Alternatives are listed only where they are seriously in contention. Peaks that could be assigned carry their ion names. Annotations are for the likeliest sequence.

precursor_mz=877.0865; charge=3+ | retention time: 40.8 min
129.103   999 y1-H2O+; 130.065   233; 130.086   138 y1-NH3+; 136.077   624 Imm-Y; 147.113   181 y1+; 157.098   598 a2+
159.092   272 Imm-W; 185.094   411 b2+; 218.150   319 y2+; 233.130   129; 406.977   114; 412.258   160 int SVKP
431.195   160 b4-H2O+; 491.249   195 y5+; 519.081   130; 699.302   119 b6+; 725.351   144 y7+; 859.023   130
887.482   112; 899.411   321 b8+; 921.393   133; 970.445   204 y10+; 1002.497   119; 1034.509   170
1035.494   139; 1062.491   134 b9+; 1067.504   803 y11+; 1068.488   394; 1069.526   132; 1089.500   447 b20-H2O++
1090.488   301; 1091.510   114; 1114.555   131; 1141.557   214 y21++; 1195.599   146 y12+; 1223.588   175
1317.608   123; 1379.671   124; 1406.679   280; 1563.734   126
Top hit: SPYTLDSLYWSVKPASSSFGSEAK, carrying a sodium ion in place of a proton (+21.982 Da) at an undetermined site
Probability: 90%
Source protein: Ribosomal biogenesis protein LAS1L (LAS1L, Q9Y4W2)
Protein positions: 528-551
Organism: Homo sapiens
Precursor neutral mass: 2628.238 Da

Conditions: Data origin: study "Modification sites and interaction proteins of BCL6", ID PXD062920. The sample was obtained from Homo sapiens. The sample: material: BCL6 immunocomplex gel band; extract: BCL6 immunoprecipitation, in-gel trypsin digest; treatment: bait: BCL6. The digest was prepared with trypsin. The peptide ions were fragmented by HCD; the mass spectrometer was Orbitrap Fusion Lumos.